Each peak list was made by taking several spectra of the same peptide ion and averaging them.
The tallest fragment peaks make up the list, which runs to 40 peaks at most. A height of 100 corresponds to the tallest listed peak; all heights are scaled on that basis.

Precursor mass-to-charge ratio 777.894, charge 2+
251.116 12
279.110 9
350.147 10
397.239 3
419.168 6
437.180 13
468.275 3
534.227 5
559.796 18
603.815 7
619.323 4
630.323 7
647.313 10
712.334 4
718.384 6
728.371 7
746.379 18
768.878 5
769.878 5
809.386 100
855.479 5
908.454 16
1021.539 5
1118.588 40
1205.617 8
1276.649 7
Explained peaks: 712.334 y6; 809.386 y7 +P; 908.454 y8 +V; 1021.539 y9 +L; 1118.588 y10 +P; 559.796 y10²⁺; 1205.617 y11 +S; 1276.649 y12 +A; 279.110 b2 +FM; 350.147 b3 +A; 437.180 b4 +S; 534.227 b5 +P; 647.313 b6 +L; 746.379 b7 +V; 630.323 y12-NH3²⁺; 419.168 b4-H2O; 728.371 b7-H2O; 251.116 a2; 619.323 a6; 718.384 a7; 768.878 prec-H2O²⁺; 397.239 int. SPLV
Possible identities:
#1 FMASPLVPTFSAMR (99%)
Modified residues: none; Chemical formula: C71H111N17O18S2; Share of listed intensity explained: 94%; Bonds covered: 7 of 13; Order not shown by the fragments: F1-M2, T9-R14

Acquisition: The sample was prepared from Zea mays. Fragmentation used: CID.